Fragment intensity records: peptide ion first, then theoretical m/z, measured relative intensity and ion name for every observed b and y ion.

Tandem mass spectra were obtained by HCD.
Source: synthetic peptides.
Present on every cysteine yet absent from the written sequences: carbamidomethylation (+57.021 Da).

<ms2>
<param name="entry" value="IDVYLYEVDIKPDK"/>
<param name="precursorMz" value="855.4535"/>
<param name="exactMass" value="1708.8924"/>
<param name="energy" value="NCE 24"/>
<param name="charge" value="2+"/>
<ions>
<pt productMz="147.11" int="16" annotation="y1"/>
<pt productMz="229.12" int="13" annotation="b2"/>
<pt productMz="262.14" int="3" annotation="y2"/>
<pt productMz="328.19" int="45" annotation="b3"/>
<pt productMz="359.19" int="86" annotation="y3"/>
<pt productMz="487.29" int="38" annotation="y4"/>
<pt productMz="491.25" int="44" annotation="b4"/>
<pt productMz="600.37" int="32" annotation="y5"/>
<pt productMz="604.33" int="29" annotation="b5"/>
<pt productMz="691.86" int="33" annotation="y11++"/>
<pt productMz="715.40" int="27" annotation="y6"/>
<pt productMz="741.40" int="51" annotation="y12++"/>
<pt productMz="767.40" int="19" annotation="b6"/>
<pt productMz="798.91" int="16" annotation="y13++"/>
<pt productMz="814.47" int="28" annotation="y7"/>
<pt productMz="896.44" int="17" annotation="b7"/>
<pt productMz="943.51" int="54" annotation="y8"/>
<pt productMz="995.51" int="16" annotation="b8"/>
<pt productMz="1106.57" int="100" annotation="y9"/>
<pt productMz="1110.54" int="32" annotation="b9"/>
<pt productMz="1219.66" int="31" annotation="y10"/>
<pt productMz="1223.62" int="20" annotation="b10"/>
<pt productMz="1382.72" int="23" annotation="y11"/>
</ions>
</ms2>

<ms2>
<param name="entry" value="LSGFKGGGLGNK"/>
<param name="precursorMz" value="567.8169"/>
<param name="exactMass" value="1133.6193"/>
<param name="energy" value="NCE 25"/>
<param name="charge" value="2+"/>
<ions>
<pt productMz="147.11" int="21" annotation="y1"/>
<pt productMz="201.12" int="24" annotation="b2"/>
<pt productMz="258.14" int="7" annotation="b3"/>
<pt productMz="261.16" int="8" annotation="y2"/>
<pt productMz="318.18" int="17" annotation="y3"/>
<pt productMz="365.71" int="5" annotation="y8++"/>
<pt productMz="405.21" int="16" annotation="b4"/>
<pt productMz="439.25" int="7" annotation="y9++"/>
<pt productMz="467.76" int="92" annotation="y10++"/>
<pt productMz="511.27" int="100" annotation="y11++"/>
<pt productMz="533.31" int="9" annotation="b5"/>
<pt productMz="545.30" int="15" annotation="y6"/>
<pt productMz="602.33" int="80" annotation="y7"/>
<pt productMz="647.35" int="5" annotation="b7"/>
<pt productMz="704.37" int="6" annotation="b8"/>
<pt productMz="730.42" int="44" annotation="y8"/>
<pt productMz="817.46" int="16" annotation="b9"/>
<pt productMz="874.48" int="7" annotation="b10"/>
<pt productMz="934.51" int="24" annotation="y10"/>
<pt productMz="988.52" int="24" annotation="b11"/>
<pt productMz="1021.54" int="8" annotation="y11"/>
</ions>
</ms2>

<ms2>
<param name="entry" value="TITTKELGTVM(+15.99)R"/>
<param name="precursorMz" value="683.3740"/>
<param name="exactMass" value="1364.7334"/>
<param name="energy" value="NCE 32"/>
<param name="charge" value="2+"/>
<ions>
<pt productMz="175.12" int="21" annotation="y1"/>
<pt productMz="215.14" int="83" annotation="b2"/>
<pt productMz="316.19" int="21" annotation="b3"/>
<pt productMz="322.15" int="7" annotation="y2"/>
<pt productMz="475.26" int="29" annotation="y8++"/>
<pt productMz="522.27" int="7" annotation="y4"/>
<pt productMz="525.78" int="26" annotation="y9++"/>
<pt productMz="545.33" int="6" annotation="b5"/>
<pt productMz="576.31" int="66" annotation="y10++"/>
<pt productMz="579.29" int="75" annotation="y5"/>
<pt productMz="632.85" int="10" annotation="y11++"/>
<pt productMz="674.37" int="66" annotation="b6"/>
<pt productMz="692.38" int="74" annotation="y6"/>
<pt productMz="787.46" int="15" annotation="b7"/>
<pt productMz="821.42" int="100" annotation="y7"/>
<pt productMz="949.51" int="44" annotation="y8"/>
<pt productMz="1050.56" int="33" annotation="y9"/>
<pt productMz="1151.61" int="41" annotation="y10"/>
</ions>
</ms2>

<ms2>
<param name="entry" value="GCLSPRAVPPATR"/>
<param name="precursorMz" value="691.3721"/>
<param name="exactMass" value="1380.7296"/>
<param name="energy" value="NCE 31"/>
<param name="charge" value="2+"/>
<ions>
<pt productMz="175.12" int="100" annotation="y1"/>
<pt productMz="218.06" int="33" annotation="b2"/>
<pt productMz="276.17" int="13" annotation="y2"/>
<pt productMz="331.14" int="15" annotation="b3"/>
<pt productMz="418.18" int="13" annotation="b4"/>
<pt productMz="421.22" int="11" annotation="b8++"/>
<pt productMz="469.75" int="28" annotation="b9++"/>
<pt productMz="482.79" int="20" annotation="y9++"/>
<pt productMz="541.31" int="72" annotation="y5"/>
<pt productMz="582.85" int="14" annotation="y11++"/>
<pt productMz="640.38" int="9" annotation="y6"/>
<pt productMz="671.33" int="13" annotation="b6"/>
<pt productMz="711.41" int="25" annotation="y7"/>
<pt productMz="841.43" int="94" annotation="b8"/>
<pt productMz="938.49" int="31" annotation="b9"/>
<pt productMz="1106.58" int="19" annotation="b11"/>
<pt productMz="1207.63" int="34" annotation="b12"/>
</ions>
</ms2>

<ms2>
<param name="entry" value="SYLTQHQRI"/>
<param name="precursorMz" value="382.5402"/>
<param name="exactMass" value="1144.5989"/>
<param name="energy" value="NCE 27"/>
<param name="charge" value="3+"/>
<ions>
<pt productMz="132.10" int="75" annotation="y1"/>
<pt productMz="251.10" int="20" annotation="b2"/>
<pt productMz="391.72" int="76" annotation="y6++"/>
<pt productMz="416.26" int="19" annotation="y3"/>
<pt productMz="448.26" int="100" annotation="y7++"/>
<pt productMz="553.32" int="53" annotation="y4"/>
<pt productMz="681.38" int="33" annotation="y5"/>
</ions>
</ms2>

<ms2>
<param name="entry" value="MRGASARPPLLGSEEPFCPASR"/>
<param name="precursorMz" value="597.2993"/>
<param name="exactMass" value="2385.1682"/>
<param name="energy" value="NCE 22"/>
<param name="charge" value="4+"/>
<ions>
<pt productMz="175.12" int="1" annotation="y1"/>
<pt productMz="215.62" int="8" annotation="y4++"/>
<pt productMz="262.15" int="4" annotation="y2"/>
<pt productMz="295.64" int="10" annotation="y5++"/>
<pt productMz="333.19" int="2" annotation="y3"/>
<pt productMz="365.69" int="1" annotation="b7++"/>
<pt productMz="369.17" int="1" annotation="y6++"/>
<pt productMz="384.22" int="1" annotation="b11+++"/>
<pt productMz="403.23" int="1" annotation="b12+++"/>
<pt productMz="417.70" int="67" annotation="y7++"/>
<pt productMz="430.24" int="55" annotation="y4"/>
<pt productMz="432.24" int="2" annotation="b13+++"/>
<pt productMz="475.25" int="1" annotation="b14+++"/>
<pt productMz="482.22" int="4" annotation="y8++"/>
<pt productMz="518.27" int="6" annotation="b15+++"/>
<pt productMz="519.29" int="5" annotation="b10++"/>
<pt productMz="550.62" int="7" annotation="b16+++"/>
<pt productMz="575.83" int="8" annotation="b11++"/>
<pt productMz="590.27" int="28" annotation="y5"/>
<pt productMz="599.64" int="3" annotation="b17+++"/>
<pt productMz="604.34" int="10" annotation="b12++"/>
<pt productMz="647.86" int="10" annotation="b13++"/>
<pt productMz="652.99" int="3" annotation="b18+++"/>
<pt productMz="712.38" int="34" annotation="b14++"/>
<pt productMz="737.34" int="8" annotation="y6"/>
<pt productMz="776.90" int="100" annotation="b15++"/>
<pt productMz="825.43" int="1" annotation="b16++"/>
<pt productMz="834.39" int="20" annotation="y7"/>
<pt productMz="898.96" int="18" annotation="b17++"/>
<pt productMz="963.44" int="1" annotation="y8"/>
<pt productMz="978.97" int="3" annotation="b18++"/>
<pt productMz="1092.48" int="1" annotation="y9"/>
</ions>
</ms2>

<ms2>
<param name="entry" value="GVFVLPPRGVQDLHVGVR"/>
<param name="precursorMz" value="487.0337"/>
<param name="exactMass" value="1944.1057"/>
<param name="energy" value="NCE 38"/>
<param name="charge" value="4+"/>
<ions>
<pt productMz="157.10" int="15" annotation="b2"/>
<pt productMz="175.12" int="27" annotation="y1"/>
<pt productMz="274.19" int="3" annotation="y2"/>
<pt productMz="284.17" int="28" annotation="y5++"/>
<pt productMz="304.17" int="11" annotation="b3"/>
<pt productMz="331.21" int="28" annotation="y3"/>
<pt productMz="340.71" int="13" annotation="y6++"/>
<pt productMz="403.23" int="2" annotation="b4"/>
<pt productMz="430.28" int="45" annotation="y4"/>
<pt productMz="444.92" int="1" annotation="y12+++"/>
<pt productMz="477.27" int="22" annotation="y13+++"/>
<pt productMz="514.97" int="6" annotation="y14+++"/>
<pt productMz="567.34" int="25" annotation="y5"/>
<pt productMz="618.35" int="6" annotation="y11++"/>
<pt productMz="666.88" int="35" annotation="y12++"/>
<pt productMz="680.42" int="30" annotation="y6"/>
<pt productMz="715.40" int="100" annotation="y13++"/>
<pt productMz="771.95" int="37" annotation="y14++"/>
<pt productMz="795.45" int="5" annotation="y7"/>
<pt productMz="821.48" int="6" annotation="y15++"/>
<pt productMz="923.51" int="3" annotation="y8"/>
<pt productMz="1079.60" int="9" annotation="y10"/>
</ions>
</ms2>

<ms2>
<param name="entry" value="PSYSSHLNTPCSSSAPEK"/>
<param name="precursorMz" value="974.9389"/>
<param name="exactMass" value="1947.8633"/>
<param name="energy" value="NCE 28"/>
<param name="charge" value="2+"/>
<ions>
<pt productMz="373.21" int="100" annotation="y3"/>
<pt productMz="435.19" int="5" annotation="b4"/>
<pt productMz="444.25" int="16" annotation="y4"/>
<pt productMz="618.31" int="7" annotation="y6"/>
<pt productMz="659.28" int="24" annotation="b6"/>
<pt productMz="714.33" int="16" annotation="y13++"/>
<pt productMz="772.36" int="31" annotation="b7"/>
<pt productMz="801.36" int="13" annotation="y15++"/>
<pt productMz="882.90" int="24" annotation="y16++"/>
<pt productMz="886.41" int="17" annotation="b8"/>
<pt productMz="901.89" int="7" annotation="b17++"/>
<pt productMz="926.41" int="7" annotation="y17++"/>
<pt productMz="962.42" int="71" annotation="y9"/>
<pt productMz="987.45" int="43" annotation="b9"/>
<pt productMz="1063.47" int="31" annotation="y10"/>
<pt productMz="1177.52" int="43" annotation="y11"/>
<pt productMz="1290.60" int="26" annotation="y12"/>
<pt productMz="1427.66" int="14" annotation="y13"/>
<pt productMz="1576.67" int="21" annotation="b15"/>
</ions>
</ms2>

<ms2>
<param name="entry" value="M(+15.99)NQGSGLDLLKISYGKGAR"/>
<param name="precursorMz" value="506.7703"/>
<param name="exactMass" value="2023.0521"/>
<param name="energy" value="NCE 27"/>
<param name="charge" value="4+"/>
<ions>
<pt productMz="175.12" int="3" annotation="y1"/>
<pt productMz="216.14" int="2" annotation="y4++"/>
<pt productMz="244.65" int="3" annotation="y5++"/>
<pt productMz="262.09" int="19" annotation="b2"/>
<pt productMz="303.18" int="10" annotation="y3"/>
<pt productMz="326.18" int="2" annotation="y6++"/>
<pt productMz="364.89" int="2" annotation="y10+++"/>
<pt productMz="369.70" int="4" annotation="y7++"/>
<pt productMz="390.14" int="14" annotation="b3"/>
<pt productMz="402.58" int="17" annotation="y11+++"/>
<pt productMz="426.24" int="13" annotation="y8++"/>
<pt productMz="431.27" int="1" annotation="y4"/>
<pt productMz="440.93" int="9" annotation="y12+++"/>
<pt productMz="478.62" int="8" annotation="y13+++"/>
<pt productMz="488.29" int="9" annotation="y5"/>
<pt productMz="490.29" int="23" annotation="y9++"/>
<pt productMz="497.63" int="34" annotation="y14+++"/>
<pt productMz="526.64" int="22" annotation="y15+++"/>
<pt productMz="545.65" int="100" annotation="y16+++"/>
<pt productMz="546.83" int="20" annotation="y10++"/>
<pt productMz="588.33" int="19" annotation="y17+++"/>
<pt productMz="591.22" int="5" annotation="b6"/>
<pt productMz="603.37" int="13" annotation="y11++"/>
<pt productMz="626.35" int="10" annotation="y18+++"/>
<pt productMz="651.36" int="4" annotation="y6"/>
<pt productMz="660.89" int="36" annotation="y12++"/>
<pt productMz="717.43" int="4" annotation="y13++"/>
<pt productMz="738.39" int="8" annotation="y7"/>
<pt productMz="745.94" int="11" annotation="y14++"/>
<pt productMz="789.45" int="5" annotation="y15++"/>
<pt productMz="817.96" int="15" annotation="y16++"/>
<pt productMz="819.33" int="5" annotation="b8"/>
<pt productMz="851.47" int="6" annotation="y8"/>
<pt productMz="932.41" int="1" annotation="b9"/>
</ions>
</ms2>

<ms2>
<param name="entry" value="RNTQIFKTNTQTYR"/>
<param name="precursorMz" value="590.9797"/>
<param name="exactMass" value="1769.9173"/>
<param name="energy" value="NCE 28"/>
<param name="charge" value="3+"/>
<ions>
<pt productMz="175.12" int="21" annotation="y1"/>
<pt productMz="250.63" int="10" annotation="b4++"/>
<pt productMz="271.15" int="2" annotation="b2"/>
<pt productMz="307.17" int="7" annotation="b5++"/>
<pt productMz="334.67" int="1" annotation="y5++"/>
<pt productMz="338.18" int="6" annotation="y2"/>
<pt productMz="372.20" int="4" annotation="b3"/>
<pt productMz="380.71" int="2" annotation="b6++"/>
<pt productMz="391.69" int="2" annotation="y6++"/>
<pt productMz="439.23" int="19" annotation="y3"/>
<pt productMz="442.22" int="8" annotation="y7++"/>
<pt productMz="444.76" int="3" annotation="b7++"/>
<pt productMz="495.28" int="41" annotation="b8++"/>
<pt productMz="500.26" int="59" annotation="b4"/>
<pt productMz="506.26" int="32" annotation="y8++"/>
<pt productMz="552.30" int="13" annotation="b9++"/>
<pt productMz="567.29" int="27" annotation="y4"/>
<pt productMz="579.80" int="22" annotation="y9++"/>
<pt productMz="602.83" int="4" annotation="b10++"/>
<pt productMz="613.34" int="100" annotation="b5"/>
<pt productMz="636.34" int="3" annotation="y10++"/>
<pt productMz="666.85" int="3" annotation="b11++"/>
<pt productMz="668.34" int="35" annotation="y5"/>
<pt productMz="700.37" int="2" annotation="y11++"/>
<pt productMz="717.38" int="2" annotation="b12++"/>
<pt productMz="750.89" int="1" annotation="y12++"/>
<pt productMz="760.41" int="78" annotation="b6"/>
<pt productMz="782.38" int="49" annotation="y6"/>
<pt productMz="798.91" int="3" annotation="b13++"/>
<pt productMz="807.92" int="3" annotation="y13++"/>
<pt productMz="883.43" int="88" annotation="y7"/>
<pt productMz="888.51" int="25" annotation="b7"/>
<pt productMz="1011.52" int="23" annotation="y8"/>
<pt productMz="1158.59" int="9" annotation="y9"/>
</ions>
</ms2>

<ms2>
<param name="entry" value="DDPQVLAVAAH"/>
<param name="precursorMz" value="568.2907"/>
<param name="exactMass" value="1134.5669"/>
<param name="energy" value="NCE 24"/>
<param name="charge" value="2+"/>
<ions>
<pt productMz="156.08" int="6" annotation="y1"/>
<pt productMz="227.11" int="2" annotation="y2"/>
<pt productMz="231.06" int="3" annotation="b2"/>
<pt productMz="298.15" int="4" annotation="y3"/>
<pt productMz="328.11" int="1" annotation="b3"/>
<pt productMz="397.22" int="4" annotation="y4"/>
<pt productMz="404.74" int="1" annotation="y8++"/>
<pt productMz="453.26" int="100" annotation="y9++"/>
<pt productMz="456.17" int="7" annotation="b4"/>
<pt productMz="468.26" int="10" annotation="y5"/>
<pt productMz="510.78" int="1" annotation="y10++"/>
<pt productMz="555.24" int="9" annotation="b5"/>
<pt productMz="581.34" int="21" annotation="y6"/>
<pt productMz="668.33" int="3" annotation="b6"/>
<pt productMz="680.41" int="11" annotation="y7"/>
<pt productMz="739.36" int="2" annotation="b7"/>
<pt productMz="808.47" int="3" annotation="y8"/>
<pt productMz="838.43" int="1" annotation="b8"/>
<pt productMz="905.52" int="4" annotation="y9"/>
<pt productMz="909.47" int="1" annotation="b9"/>
</ions>
</ms2>

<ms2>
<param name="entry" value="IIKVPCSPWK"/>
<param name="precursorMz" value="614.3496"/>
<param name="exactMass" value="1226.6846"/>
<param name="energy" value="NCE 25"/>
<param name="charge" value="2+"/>
<ions>
<pt productMz="147.11" int="2" annotation="y1"/>
<pt productMz="227.18" int="15" annotation="b2"/>
<pt productMz="333.19" int="1" annotation="y2"/>
<pt productMz="355.27" int="13" annotation="b3"/>
<pt productMz="387.68" int="2" annotation="y6++"/>
<pt productMz="430.24" int="3" annotation="y3"/>
<pt productMz="437.22" int="1" annotation="y7++"/>
<pt productMz="454.34" int="42" annotation="b4"/>
<pt productMz="501.27" int="65" annotation="y8++"/>
<pt productMz="517.28" int="1" annotation="y4"/>
<pt productMz="551.39" int="1" annotation="b5"/>
<pt productMz="557.81" int="13" annotation="y9++"/>
<pt productMz="677.31" int="1" annotation="y5"/>
<pt productMz="711.42" int="1" annotation="b6"/>
<pt productMz="774.36" int="100" annotation="y6"/>
<pt productMz="798.45" int="1" annotation="b7"/>
<pt productMz="873.43" int="34" annotation="y7"/>
<pt productMz="1001.52" int="32" annotation="y8"/>
<pt productMz="1081.59" int="1" annotation="b9"/>
<pt productMz="1114.61" int="1" annotation="y9"/>
</ions>
</ms2>